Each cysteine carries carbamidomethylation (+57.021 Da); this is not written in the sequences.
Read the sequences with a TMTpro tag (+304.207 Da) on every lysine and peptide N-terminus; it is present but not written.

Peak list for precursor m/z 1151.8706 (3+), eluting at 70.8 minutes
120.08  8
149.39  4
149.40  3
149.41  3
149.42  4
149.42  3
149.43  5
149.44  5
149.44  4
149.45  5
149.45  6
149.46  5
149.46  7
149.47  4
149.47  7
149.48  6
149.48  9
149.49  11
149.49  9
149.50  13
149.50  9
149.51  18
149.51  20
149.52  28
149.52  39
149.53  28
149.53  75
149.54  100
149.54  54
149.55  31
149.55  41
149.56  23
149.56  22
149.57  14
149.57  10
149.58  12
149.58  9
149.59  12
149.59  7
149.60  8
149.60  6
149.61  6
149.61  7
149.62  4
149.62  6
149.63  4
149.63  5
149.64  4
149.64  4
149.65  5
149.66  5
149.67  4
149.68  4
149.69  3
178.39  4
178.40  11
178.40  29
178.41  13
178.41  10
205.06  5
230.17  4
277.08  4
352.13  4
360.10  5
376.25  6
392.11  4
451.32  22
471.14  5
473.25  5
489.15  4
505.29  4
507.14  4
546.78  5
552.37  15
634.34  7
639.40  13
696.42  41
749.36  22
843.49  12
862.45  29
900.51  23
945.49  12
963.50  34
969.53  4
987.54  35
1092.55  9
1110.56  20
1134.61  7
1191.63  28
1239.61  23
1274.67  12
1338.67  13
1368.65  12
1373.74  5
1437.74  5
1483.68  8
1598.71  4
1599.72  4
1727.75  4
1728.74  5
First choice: AEEDLTFEEDDEM[Oxidation]AAVM[Oxidation]GFSGFGSTK [0.99]
Monoisotopic mass: 3452.5773 Da
Precursor mass error: +3.7 ppm
Backbone bonds with an ion: 23 of 25
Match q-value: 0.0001
Observed mass: 3452.590 Da
Order taken from the database: M13-A15
Ions assigned: 451.32 (y1+), 552.37 (y2+), 639.40 (y3+), 696.42 (y4+), 843.49 (y5+), 900.51 (y6+), 987.54 (y7+), 1134.61 (y8+), 1191.63 (y9+), 1338.67 (y10+), 1437.74 (y11+), 376.25 (b1+), 505.29 (b2+), 634.34 (b3+), 749.36 (b4+), 862.45 (b5+), 963.50 (b6+), 1110.56 (b7+), 1239.61 (b8+), 1368.65 (b9+), 1483.68 (b10+), 1598.71 (b11+), 1727.75 (b12+), 969.53 (y7-H2O+), 1274.67 (y10-CH4SO+), 1373.74 (y11-CH4SO+), 945.49 (b6-H2O+), 1092.55 (b7-H2O+), 352.13 (internal M[Oxidation]GF), 360.10 (internal EDD), 392.11 (internal DEM[Oxidation]), 489.15 (internal EEDD), 507.14 (internal DDEM[Oxidation]), 120.08 (immonium F), 1599.72 (b11+ M+1), 1728.74 (b12+ M+1)

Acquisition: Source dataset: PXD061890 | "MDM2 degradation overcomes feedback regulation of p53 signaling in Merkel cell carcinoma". Organism(s): Homo sapiens. Digestion of the proteins employed trypsin. Spectra from Orbitrap Fusion Lumos, fragmentation method HCD.